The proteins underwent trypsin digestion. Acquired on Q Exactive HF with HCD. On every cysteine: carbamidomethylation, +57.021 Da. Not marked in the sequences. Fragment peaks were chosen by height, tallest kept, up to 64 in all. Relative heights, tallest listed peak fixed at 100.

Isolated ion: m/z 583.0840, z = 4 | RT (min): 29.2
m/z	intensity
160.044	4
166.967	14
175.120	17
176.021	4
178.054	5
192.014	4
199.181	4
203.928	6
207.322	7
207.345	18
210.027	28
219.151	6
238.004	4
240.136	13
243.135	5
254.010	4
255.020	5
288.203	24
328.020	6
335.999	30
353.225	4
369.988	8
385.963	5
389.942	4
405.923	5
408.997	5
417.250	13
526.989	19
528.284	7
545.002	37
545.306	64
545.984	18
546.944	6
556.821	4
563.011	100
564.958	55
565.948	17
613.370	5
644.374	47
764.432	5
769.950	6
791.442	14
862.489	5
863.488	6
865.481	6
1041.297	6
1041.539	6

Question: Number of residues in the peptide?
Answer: Number of residues: 19.

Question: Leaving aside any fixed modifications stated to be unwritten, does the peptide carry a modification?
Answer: No.

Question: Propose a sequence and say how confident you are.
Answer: KELQKVKEEIIEAFVQELR (prob. 99%)

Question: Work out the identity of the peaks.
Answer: 175.120 is y1 | 288.203 is y2 | 417.250 is y3 | 545.306 is y4 | 644.374 is y5 | 791.442 is y6 | 862.489 is y7 | 556.821 is b9++ | 613.370 is b10++ | 769.950 is b13++ | 528.284 is y4-NH3 | 240.136 is b2-H2O | 353.225 is b3-H2O

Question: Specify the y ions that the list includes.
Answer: y1, y2, y3, y4, y5, y6 and y7.